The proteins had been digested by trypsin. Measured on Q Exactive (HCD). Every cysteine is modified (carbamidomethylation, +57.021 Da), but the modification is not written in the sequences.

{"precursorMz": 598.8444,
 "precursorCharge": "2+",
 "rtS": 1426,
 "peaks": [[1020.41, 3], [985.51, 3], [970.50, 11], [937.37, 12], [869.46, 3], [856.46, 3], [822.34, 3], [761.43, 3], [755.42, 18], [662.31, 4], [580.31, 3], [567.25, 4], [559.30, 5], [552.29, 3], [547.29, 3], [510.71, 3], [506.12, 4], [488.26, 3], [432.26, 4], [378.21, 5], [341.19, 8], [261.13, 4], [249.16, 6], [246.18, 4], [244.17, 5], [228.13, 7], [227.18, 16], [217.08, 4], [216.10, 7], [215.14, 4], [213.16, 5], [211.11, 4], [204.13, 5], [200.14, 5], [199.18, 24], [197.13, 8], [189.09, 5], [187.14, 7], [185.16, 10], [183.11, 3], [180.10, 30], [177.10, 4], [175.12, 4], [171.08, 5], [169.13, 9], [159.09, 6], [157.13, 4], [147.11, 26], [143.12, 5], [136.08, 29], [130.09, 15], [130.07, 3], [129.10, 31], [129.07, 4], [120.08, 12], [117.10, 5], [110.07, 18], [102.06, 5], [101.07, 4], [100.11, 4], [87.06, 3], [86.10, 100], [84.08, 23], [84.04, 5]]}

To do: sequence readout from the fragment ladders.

The precursor is at m/z 598.8444, its charge is 2+, and its neutral mass is 1195.674 Da.

Here is the y series, read from the C-terminus and starting from water plus a proton (19.018):
y1 147.11: +128.09 = K
y2 204.13: +57.02 = G
y3 341.19: +137.06 = H
y4 488.26: +147.07 = F
y5 559.30: +71.04 = A
y7 755.42: +196.12 = possibly P + V (order not shown)
y8 869.46: +114.04 = N
y9 970.50: +101.04 = T
From the end of the y ladder to the whole peptide (MH+): 226.18 = perhaps L/I + L/I

Result: {226.18}TN{196.12}AFHGK, incomplete where a mass is shown.

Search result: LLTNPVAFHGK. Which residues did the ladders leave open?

The gap of 226.18 is LL, calculated 226.168.
The gap of 196.12 is PV, calculated 196.121.
Calculated mass 1195.671 Da; observed 1195.674 Da.

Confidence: 99%
Peaks accounted for: Imm-K-NH3 84.08, Imm-L/I 86.10, Imm-N 87.06, Imm-H 110.07, Imm-F 120.08, y1-H2O 129.10, y1-NH3 130.09, y1 147.11, internal PV-CO 169.13, internal LT-CO 187.14, internal PV 197.13, a2 199.18, y2 204.13, internal LT 215.14, internal TN 216.10, b2 227.18, y3 341.19, y7++ 378.21, y4 488.26, internal PVAFH 552.29, y5 559.30, y7 755.42, y8 869.46, y9 970.50